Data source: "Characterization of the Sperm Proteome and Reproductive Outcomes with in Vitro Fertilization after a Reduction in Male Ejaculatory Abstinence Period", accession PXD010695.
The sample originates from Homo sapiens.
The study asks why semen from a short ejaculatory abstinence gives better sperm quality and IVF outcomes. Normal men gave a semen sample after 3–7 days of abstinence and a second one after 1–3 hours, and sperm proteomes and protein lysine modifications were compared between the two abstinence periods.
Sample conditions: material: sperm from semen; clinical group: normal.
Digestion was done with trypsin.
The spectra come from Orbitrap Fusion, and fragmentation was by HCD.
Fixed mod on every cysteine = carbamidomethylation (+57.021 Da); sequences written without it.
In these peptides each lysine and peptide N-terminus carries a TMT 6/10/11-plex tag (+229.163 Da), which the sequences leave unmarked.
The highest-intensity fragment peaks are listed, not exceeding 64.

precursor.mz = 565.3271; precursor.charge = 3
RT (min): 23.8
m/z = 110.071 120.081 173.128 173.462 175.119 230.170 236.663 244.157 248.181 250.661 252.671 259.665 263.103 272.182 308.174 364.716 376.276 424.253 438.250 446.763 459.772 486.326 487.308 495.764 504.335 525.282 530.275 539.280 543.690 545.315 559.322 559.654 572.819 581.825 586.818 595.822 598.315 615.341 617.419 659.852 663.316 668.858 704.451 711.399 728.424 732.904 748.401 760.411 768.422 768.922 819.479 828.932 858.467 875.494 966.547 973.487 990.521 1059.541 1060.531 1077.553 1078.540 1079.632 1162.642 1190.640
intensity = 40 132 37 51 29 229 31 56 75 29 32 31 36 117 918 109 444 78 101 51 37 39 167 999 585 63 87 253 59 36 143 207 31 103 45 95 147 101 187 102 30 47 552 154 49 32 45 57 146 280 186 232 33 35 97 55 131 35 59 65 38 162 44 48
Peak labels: y1 376.28 | y2 504.34 | y2++ 252.67 | y3 617.42 | y4 704.45 | y5 819.48 | y6 966.55 | y7 1079.63 | b2++ 250.66 | b3 615.34 | b3++ 308.17 | b4 728.42 | b4++ 364.72 | b5 875.49 | b5++ 438.25 | b6 990.52 | b6++ 495.76 | b7 1077.55 | b7++ 539.28 | b8 1190.64 | b8++ 595.82 | b9++ 659.85 | y2-H2O 486.33 | y2-NH3 487.31 | y2-NH3++ 244.16 | b3-NH3 598.32 | b4-NH3 711.40 | b5-NH3 858.47 | b6-NH3 973.49 | b7-H2O 1059.54 | b7-NH3 1060.53 | b7-H2O++ 530.28 | b8-H2O++ 586.82 | a8 1162.64 | parent-H2O+++ 559.32 | parent-NH3+++ 559.65 | FD internal 263.10 | imm. F 120.08 | intact tag 230.17
Candidates:
1. RNDIFDSLQK (99%)
Formula: C69[13C]8H126N18[15N]2O22
Calculated monoisotopic mass: 1692.9565 Da
Precursor error: +1.8 ppm
Backbone bonds with an ion: 8 of 9
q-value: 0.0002
Taxon: Homo sapiens
Order taken from the database: R1-N2